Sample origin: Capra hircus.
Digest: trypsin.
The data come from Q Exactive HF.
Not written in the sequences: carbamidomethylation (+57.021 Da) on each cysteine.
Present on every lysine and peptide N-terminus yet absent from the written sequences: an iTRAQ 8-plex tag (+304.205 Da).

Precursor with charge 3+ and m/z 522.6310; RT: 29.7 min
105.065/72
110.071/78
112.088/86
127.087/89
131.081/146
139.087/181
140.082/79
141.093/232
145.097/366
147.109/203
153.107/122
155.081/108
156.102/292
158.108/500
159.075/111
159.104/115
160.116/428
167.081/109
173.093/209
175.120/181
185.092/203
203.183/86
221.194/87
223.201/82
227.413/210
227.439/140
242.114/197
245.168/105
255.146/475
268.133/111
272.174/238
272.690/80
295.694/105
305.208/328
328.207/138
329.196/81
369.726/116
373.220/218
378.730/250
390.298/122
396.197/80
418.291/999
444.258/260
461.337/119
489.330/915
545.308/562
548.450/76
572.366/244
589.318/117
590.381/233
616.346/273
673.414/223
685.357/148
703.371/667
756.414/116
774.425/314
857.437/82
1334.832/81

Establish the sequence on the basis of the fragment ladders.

The precursor appears at m/z 522.6310 with charge 3+; its neutral mass is 1564.871 Da.

The y series goes from the C-terminus, and its starting value is water plus a proton (19.018):
y1 175.120: +156.102 = R
y2 272.174: +97.054 = P
y3 373.220: +101.046 = T
y4 444.258: +71.038 = A
y5 545.308: +101.050 = T
y6 616.346: +71.038 = A
y7 703.371: +87.025 = S
y8 774.425: +71.054 = A
From the last y ion up to MH+: 791.45 = an unassigned stretch

The b ladder begins at 1.007 (a proton) and is read from the N-terminus:
b1 418.291: +417.284 = L/I with the terminal +304.21
b2 489.330: +71.039 = A
b3 590.381: +101.051 = T

Joining the ladders at b 590.381 and y 774.425: 202.08 = a gap (could be A + M, or T + T, in either order)

These singly charged ions give only part of the sequence: LAT{202.08}ASATATPR. Mass does not tell L from I, so L stands for either.

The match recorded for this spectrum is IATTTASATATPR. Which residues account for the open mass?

- TT: calculated 202.095, observed 202.08
Whole peptide: calculated 1564.873 Da, measured 1564.871.

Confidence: 99%
Marked peaks: y1 175.120 | y2 272.174 | y3 373.220 | y4 444.258 | y5 545.308 | y6 616.346 | y7 703.371 | y8 774.425 | b1 418.291 | b2 489.330 | b3 590.381 | y2-NH3 255.146 | y7-H2O 685.357 | y8-H2O 756.414 | y9-H2O 857.437 | b3-H2O 572.366 | b4-H2O 673.414 | a1 390.298 | a2 461.337 | internal AS-CO 131.081 | internal AT-CO 145.097 | internal AT-H2O 155.081 | internal AS 159.075 | internal AT 173.093 | imm. R-NH3 112.088